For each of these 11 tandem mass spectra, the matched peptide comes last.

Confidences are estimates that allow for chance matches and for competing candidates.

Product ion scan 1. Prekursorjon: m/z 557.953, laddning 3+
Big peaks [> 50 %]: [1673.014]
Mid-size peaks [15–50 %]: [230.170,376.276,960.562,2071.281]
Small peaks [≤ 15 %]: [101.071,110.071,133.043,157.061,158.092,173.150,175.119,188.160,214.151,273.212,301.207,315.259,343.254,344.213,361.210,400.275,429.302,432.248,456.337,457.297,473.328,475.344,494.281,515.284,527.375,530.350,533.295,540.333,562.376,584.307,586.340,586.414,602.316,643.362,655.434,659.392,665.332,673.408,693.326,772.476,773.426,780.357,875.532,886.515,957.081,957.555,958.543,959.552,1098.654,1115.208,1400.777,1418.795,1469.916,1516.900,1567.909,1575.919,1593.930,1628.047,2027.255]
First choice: [TMT6plex]-MATC[Carbamidomethyl]SSDQSVK[TMT6plex] [high]
Chemical formula: C62[13C]8H120N16[15N]2O24S2
Fragment ions:
y1 376.28
y2 475.34
y3 562.38
b1 361.21
b2 432.25
b3 533.30
b4 693.33
b5 780.36
y4-NH3 673.41
b3-H2O 515.28
a4 665.33
Q immonium 101.07
C(cam) immonium 133.04
whole tag 230.17

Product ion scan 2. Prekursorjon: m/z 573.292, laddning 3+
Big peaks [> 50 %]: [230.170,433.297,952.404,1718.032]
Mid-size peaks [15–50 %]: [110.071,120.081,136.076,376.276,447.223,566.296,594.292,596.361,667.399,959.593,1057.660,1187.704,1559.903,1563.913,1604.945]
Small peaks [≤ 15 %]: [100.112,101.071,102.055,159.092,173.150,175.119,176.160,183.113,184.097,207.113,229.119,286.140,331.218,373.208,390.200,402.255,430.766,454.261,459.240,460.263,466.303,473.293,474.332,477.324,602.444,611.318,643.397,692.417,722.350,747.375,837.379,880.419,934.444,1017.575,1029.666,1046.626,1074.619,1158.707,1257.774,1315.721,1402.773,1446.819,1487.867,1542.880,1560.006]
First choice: [TMT6plex]-C[Carbamidomethyl]GFQDDVAYGK[TMT6plex] [high]
Chemical formula: C70[13C]8H118N16[15N]2O23S
Fragment ions:
y1 376.28
y2 433.30
y3 596.36
y4 667.40
b1 390.20
b2 447.22
b3 594.29
b4 722.35
b5 837.38
b6 952.40
a3 566.30
internal DVA 286.14
Q immonium 101.07
F immonium 120.08
Y immonium 136.08
whole tag 230.17

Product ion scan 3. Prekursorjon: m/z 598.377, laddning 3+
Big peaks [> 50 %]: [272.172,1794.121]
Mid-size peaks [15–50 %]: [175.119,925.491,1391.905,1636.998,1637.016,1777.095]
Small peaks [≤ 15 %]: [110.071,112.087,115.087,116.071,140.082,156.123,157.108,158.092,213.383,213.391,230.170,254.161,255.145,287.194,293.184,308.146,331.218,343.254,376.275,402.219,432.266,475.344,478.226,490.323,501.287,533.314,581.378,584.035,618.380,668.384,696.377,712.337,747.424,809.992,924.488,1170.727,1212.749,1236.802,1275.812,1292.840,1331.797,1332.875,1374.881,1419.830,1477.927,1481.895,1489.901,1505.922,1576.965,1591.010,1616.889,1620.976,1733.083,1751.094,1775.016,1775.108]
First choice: [TMT6plex]-GDVPTK[TMT6plex]RPPVLR [high]
Chemical formula: C75[13C]8H143N21[15N]2O20
Fragment ions:
y1 175.12
y5 581.38
y9 1292.84
y10 1391.91
b1 287.19
b2 402.22
b3 501.29
b7 1212.75
b10 1505.92
y1-H2O 157.11
y1-NH3 158.09
y9-NH3 1275.81
y10-NH3 1374.88
y11-NH3 1489.90
a10 1477.93
R-NH3 immonium 112.09
whole tag 230.17

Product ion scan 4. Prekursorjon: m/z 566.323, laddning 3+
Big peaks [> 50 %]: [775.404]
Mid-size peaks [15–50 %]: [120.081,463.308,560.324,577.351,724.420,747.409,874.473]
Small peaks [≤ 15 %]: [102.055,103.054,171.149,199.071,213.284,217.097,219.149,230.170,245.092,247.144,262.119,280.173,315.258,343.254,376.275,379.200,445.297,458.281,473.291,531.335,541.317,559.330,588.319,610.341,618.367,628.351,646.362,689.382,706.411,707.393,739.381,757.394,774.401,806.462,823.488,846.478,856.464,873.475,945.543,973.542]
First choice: [TMT6plex]-LDTSEVVFNSK[TMT6plex] [high]
Chemical formula: C70[13C]8H127N15[15N]2O24
Fragment ions:
y1 376.28
y2 463.31
y3 577.35
y4 724.42
y5 823.49
b1 343.25
b2 458.28
b3 559.33
b4 646.36
b5 775.40
b6 874.47
b7 973.54
y2-H2O 445.30
y3-H2O++ 280.17
y4-H2O 706.41
y4-NH3 707.39
y5-NH3 806.46
b3-H2O 541.32
b4-H2O 628.35
b5-H2O 757.39
b6-H2O 856.46
a1 315.26
a3 531.34
a4 618.37
a5 747.41
a6 846.48
a7 945.54
p-H2O+++ 560.32
internal VF-CO 219.15
internal VF 247.14
internal FN 262.12
E immonium 102.06
F immonium 120.08
whole tag 230.17

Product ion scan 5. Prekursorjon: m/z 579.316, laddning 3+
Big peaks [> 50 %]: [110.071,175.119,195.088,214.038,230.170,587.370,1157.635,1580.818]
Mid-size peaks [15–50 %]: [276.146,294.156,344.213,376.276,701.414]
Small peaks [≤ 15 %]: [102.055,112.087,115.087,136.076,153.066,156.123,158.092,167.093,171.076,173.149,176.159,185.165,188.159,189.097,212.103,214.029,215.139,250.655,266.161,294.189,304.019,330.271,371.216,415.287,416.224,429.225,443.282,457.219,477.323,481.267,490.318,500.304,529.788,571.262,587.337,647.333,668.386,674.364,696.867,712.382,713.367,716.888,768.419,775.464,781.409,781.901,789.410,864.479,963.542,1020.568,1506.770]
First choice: [TMT6plex]-NVGSSTGEK[TMT6plex]NER [high]
Chemical formula: C65[13C]8H124N20[15N]2O26
Fragment ions:
y1 175.12
y4 775.46
y6++ 481.27
y10++ 647.33
y11++ 696.87
b1 344.21
b2 443.28
b3 500.30
b4 587.34
b5 674.36
b10++ 716.89
b11++ 781.41
y1-NH3 158.09
a2 415.29
E immonium 102.06
R-NH3 immonium 112.09
whole tag 230.17

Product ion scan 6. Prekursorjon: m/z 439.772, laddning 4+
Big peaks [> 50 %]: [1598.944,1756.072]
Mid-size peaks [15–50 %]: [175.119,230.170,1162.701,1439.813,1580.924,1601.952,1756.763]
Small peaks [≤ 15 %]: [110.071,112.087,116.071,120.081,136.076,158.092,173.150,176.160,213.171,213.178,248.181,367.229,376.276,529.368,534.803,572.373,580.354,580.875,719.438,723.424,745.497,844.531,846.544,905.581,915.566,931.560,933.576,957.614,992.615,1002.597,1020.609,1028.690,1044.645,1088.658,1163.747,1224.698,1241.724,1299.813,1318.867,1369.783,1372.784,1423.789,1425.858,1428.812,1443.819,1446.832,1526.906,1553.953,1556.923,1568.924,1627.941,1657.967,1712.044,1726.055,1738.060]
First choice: [TMT6plex]-TK[TMT6plex]GTSSFGK[TMT6plex]R [fairly high]
Chemical formula: C69[13C]12H137N18[15N]3O21
Fragment ions:
y1 175.12
y8++ 534.80
y9 1425.86
b3 745.50
b4 846.54
b5 933.58
b6 1020.61
b8 1224.70
y1-NH3 158.09
y3-NH3 572.37
y4-NH3 719.44
b5-H2O 915.57
b6-H2O 1002.60
a5 905.58
a6 992.62
p 1756.07
R-NH3 immonium 112.09
F immonium 120.08
whole tag 230.17

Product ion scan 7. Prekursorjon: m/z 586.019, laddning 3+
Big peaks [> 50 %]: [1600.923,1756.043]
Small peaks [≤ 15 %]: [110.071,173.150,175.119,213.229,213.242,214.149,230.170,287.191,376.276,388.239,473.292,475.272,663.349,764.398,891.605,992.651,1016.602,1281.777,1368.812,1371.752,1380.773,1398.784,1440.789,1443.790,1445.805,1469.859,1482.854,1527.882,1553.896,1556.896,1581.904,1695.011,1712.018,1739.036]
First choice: [TMT6plex]-GTSSTTTTGK[TMT6plex]K[TMT6plex] [fairly high]
Chemical formula: C66[13C]12H137N16[15N]3O25
Fragment ions:
y1 376.28
y4 891.61
y5 992.65
y8 1281.78
y9 1368.81
y10 1469.86
b1 287.19
b2 388.24
b3 475.27
b5 663.35
b6 764.40
b10 1380.77
p 1756.04
whole tag 230.17

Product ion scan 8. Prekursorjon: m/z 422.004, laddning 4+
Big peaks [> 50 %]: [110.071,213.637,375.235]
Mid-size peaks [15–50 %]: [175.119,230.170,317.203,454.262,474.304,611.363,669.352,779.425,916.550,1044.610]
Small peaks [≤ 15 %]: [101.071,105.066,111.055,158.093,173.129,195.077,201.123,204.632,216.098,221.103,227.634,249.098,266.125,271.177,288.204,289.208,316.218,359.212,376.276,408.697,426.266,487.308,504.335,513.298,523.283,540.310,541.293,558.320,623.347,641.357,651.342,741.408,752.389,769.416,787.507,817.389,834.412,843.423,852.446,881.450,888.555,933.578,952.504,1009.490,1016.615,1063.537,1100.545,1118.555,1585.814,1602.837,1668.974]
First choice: [TMT6plex]-EAK[TMT6plex]EQHQK[TMT6plex] [high]
Chemical formula: C65[13C]12H128N17[15N]3O21
Fragment ions:
y1 376.28
y2 504.34
b1 359.21
b3 787.51
b4 916.55
b5 1044.61
y2-NH3 487.31
a4 888.56
a5 1016.62
Q immonium 101.07
H immonium 110.07
whole tag 230.17

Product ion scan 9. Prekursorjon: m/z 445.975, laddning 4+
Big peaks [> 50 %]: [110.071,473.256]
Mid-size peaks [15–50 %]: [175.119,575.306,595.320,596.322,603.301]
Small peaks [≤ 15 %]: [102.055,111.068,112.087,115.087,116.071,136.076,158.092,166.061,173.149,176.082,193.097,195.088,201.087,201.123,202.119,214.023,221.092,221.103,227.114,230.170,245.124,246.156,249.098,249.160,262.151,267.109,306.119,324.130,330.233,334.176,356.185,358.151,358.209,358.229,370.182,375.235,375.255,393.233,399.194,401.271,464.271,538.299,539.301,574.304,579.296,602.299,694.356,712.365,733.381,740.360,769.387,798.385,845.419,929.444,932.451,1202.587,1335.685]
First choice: [TMT6plex]-YADERDRAEAEAR [fairly high]
Chemical formula: C70[13C]4H118N23[15N]O27
Fragment ions:
y1 175.12
y2 246.16
y10 1202.59
b1 393.23
b2 464.27
b3 579.30
y1-NH3 158.09
E immonium 102.06
R-NH3 immonium 112.09
Y immonium 136.08
whole tag 230.17

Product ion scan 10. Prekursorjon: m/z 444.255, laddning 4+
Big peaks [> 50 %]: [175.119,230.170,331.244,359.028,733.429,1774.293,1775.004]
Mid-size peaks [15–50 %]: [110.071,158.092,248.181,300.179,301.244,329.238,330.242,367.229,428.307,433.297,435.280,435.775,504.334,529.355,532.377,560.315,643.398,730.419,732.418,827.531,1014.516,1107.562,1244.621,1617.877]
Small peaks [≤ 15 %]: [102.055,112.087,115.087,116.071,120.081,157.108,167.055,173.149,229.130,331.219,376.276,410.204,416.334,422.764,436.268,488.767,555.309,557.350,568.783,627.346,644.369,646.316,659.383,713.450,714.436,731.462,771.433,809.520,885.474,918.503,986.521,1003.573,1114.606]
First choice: [TMT6plex]-REGAQNEVEK[TMT6plex]R [high]
Chemical formula: C68[13C]8H130N22[15N]2O24
Fragment ions:
y1 175.12
y2 532.38
y6 1003.57
b5 771.43
b6 885.47
b7 1014.52
y1-H2O 157.11
y1-NH3 158.09
y5-H2O++ 436.27
y7-NH3 1114.61
b3-NH3 555.31
a7 986.52
E immonium 102.06
R-NH3 immonium 112.09
whole tag 230.17

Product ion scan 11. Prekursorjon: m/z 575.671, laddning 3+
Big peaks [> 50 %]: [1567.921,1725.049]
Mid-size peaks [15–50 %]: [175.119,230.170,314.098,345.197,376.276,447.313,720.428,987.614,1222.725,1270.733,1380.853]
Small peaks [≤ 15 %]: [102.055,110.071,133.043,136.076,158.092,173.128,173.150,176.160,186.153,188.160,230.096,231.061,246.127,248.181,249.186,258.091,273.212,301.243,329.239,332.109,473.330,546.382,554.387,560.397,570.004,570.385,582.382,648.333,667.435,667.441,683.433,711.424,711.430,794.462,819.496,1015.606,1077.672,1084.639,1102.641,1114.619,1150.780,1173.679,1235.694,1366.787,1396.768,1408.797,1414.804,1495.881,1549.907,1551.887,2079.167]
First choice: [TMT6plex]-VYLK[TMT6plex]DTATAER [fairly high]
Chemical formula: C71[13C]8H131N17[15N]2O23
Fragment ions:
y1 175.12
y6 648.33
y10 1396.77
b1 329.24
b5 1077.67
b9++ 711.42
y1-NH3 158.09
a1 301.24
E immonium 102.06
Y immonium 136.08
whole tag 230.17

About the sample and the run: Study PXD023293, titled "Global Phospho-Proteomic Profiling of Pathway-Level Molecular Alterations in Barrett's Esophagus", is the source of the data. Biological source: Homo sapiens. Proteins were digested with trypsin. Instrument used: Q Exactive HF-X. Multiply charged fragments may be listed at their singly charged m/z, since the data were charge-deconvoluted.